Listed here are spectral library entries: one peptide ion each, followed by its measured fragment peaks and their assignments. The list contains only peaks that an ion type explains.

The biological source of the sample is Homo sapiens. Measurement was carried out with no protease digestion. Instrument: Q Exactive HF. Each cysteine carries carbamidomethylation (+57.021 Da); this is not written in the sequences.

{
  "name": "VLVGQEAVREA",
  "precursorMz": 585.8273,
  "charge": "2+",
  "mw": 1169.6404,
  "mz": [86.097, 101.071, 102.056, 143.118, 171.113, 185.165, 186.088, 213.160, 285.156, 312.228, 375.198, 392.700, 474.269, 545.306, 674.346, 802.407, 842.406, 859.428, 958.496, 1071.575],
  "I": [19, 4, 3, 2, 3, 46, 2, 52, 3, 2, 8, 3, 6, 15, 21, 11, 4, 100, 78, 4],
  "ion": ["imm(L/I)", "imm(Q)", "imm(E)", "int AV-28", "int AV", "a2", "int GQ", "b2", "int VGQ", "b3", "y3", "y7-18^2", "y4", "y5", "y6", "y7", "y8-17", "y8", "y9", "y10"]
}
Confidence in the match: 99%

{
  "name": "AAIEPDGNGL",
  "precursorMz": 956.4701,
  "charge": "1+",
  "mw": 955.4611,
  "mz": [243.134, 256.166, 357.213, 384.151, 385.208, 458.190, 554.257, 555.241, 572.268, 597.288, 654.312, 683.301, 684.283, 701.310, 751.326, 768.352, 797.371, 807.363, 808.349, 814.397, 825.375, 938.459, 939.448],
  "I": [2, 3, 1, 6, 4, 1, 8, 12, 100, 2, 2, 2, 2, 12, 6, 7, 2, 1, 3, 4, 4, 7, 11],
  "ion": ["int IE", "b3", "a4", "int PDGN", "b4", "y5-17", "y6-18", "y6-17", "y6", "b6", "b7", "y7-18", "y7-17", "y7", "b8-17", "b8", "y8-17", "b9-18", "b9-17", "y8", "b9", "precursor-18", "precursor-17"]
}
Confidence in the match: 99%

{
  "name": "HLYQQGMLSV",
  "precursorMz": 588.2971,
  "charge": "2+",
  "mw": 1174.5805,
  "mz": [84.045, 86.097, 101.072, 104.053, 118.087, 136.076, 173.129, 187.108, 201.124, 205.119, 223.156, 251.151, 300.192, 335.669, 542.272, 670.332, 727.353, 830.399, 858.394, 943.488, 971.482],
  "I": [7, 65, 6, 18, 21, 16, 7, 7, 19, 58, 6, 5, 5, 9, 5, 6, 100, 9, 73, 6, 21],
  "ion": ["imm(Q-17)", "imm(L/I)", "imm(Q)", "imm(M)", "y1", "imm(Y)", "int LS-28", "y2-18", "int LS", "y2", "a2", "b2", "y3-18", "b5^2", "b4", "b5", "b6", "a7", "b7", "a8", "b8"]
}
Confidence in the match: 99%

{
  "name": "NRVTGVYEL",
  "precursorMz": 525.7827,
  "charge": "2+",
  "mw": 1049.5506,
  "mz": [84.045, 86.097, 102.056, 132.102, 136.076, 243.135, 261.146, 265.119, 293.114, 424.207, 471.269, 528.292, 599.362, 627.359, 762.428, 790.422, 891.472, 919.464],
  "I": [8, 35, 22, 31, 51, 38, 5, 13, 29, 3, 3, 8, 26, 100, 25, 74, 11, 35],
  "ion": ["imm(E-18)", "imm(L/I)", "imm(E)", "y1", "imm(Y)", "y2-18", "y2", "int YE-28", "int YE", "y3", "b4", "b5", "a6", "b6", "a7", "b7", "a8", "b8"]
}
Confidence in the match: 98%

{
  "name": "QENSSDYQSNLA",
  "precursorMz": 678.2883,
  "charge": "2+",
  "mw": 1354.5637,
  "mz": [101.072, 136.076, 200.140, 202.083, 203.139, 216.098, 228.135, 240.098, 241.082, 258.108, 292.129, 300.155, 315.166, 355.125, 372.151, 387.187, 442.157, 643.230, 644.215, 661.242, 806.297, 807.282, 824.304, 934.354, 935.339, 952.362, 1021.385, 1039.397, 1135.422, 1153.444, 1248.511],
  "I": [39, 76, 17, 37, 47, 18, 21, 10, 15, 17, 21, 10, 15, 29, 12, 11, 18, 35, 11, 100, 19, 42, 67, 12, 20, 22, 38, 11, 33, 17, 70],
  "ion": ["a1", "imm(Y)", "int NL-28", "int NS", "y2", "int QS", "int NL", "b2-18", "b2-17", "b2", "int YQ", "y3-17", "int SNL", "b3-17", "b3", "y4-17", "b4-17", "b6-18", "b6-17", "b6", "b7-18", "b7-17", "b7", "b8-18", "b8-17", "b8", "b9-18", "b9", "b10-18", "b10", "b11-18"]
}
Confidence in the match: 99%

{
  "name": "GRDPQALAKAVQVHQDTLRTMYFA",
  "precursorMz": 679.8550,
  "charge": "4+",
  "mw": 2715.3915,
  "mz": [237.124, 329.157, 625.308, 738.391, 809.428, 883.444, 1002.509, 1117.539, 1159.114, 1240.642, 1241.147, 1245.610, 1334.762, 1471.818, 1779.885, 1907.989, 2317.228, 2480.280, 2627.347, 2716.408],
  "I": [2, 2, 2, 2, 3, 1, 1, 2, 2, 2, 6, 2, 3, 3, 5, 5, 6, 30, 9, 100],
  "ion": ["y2", "b3", "b6", "b7", "b8", "y7-18", "y8", "y9", "b21^2", "b22^2", "b22^2 iso1", "y10", "b13", "b14", "y15", "y16", "b21", "b22", "b23", "precursor"]
}
Confidence in the match: 99%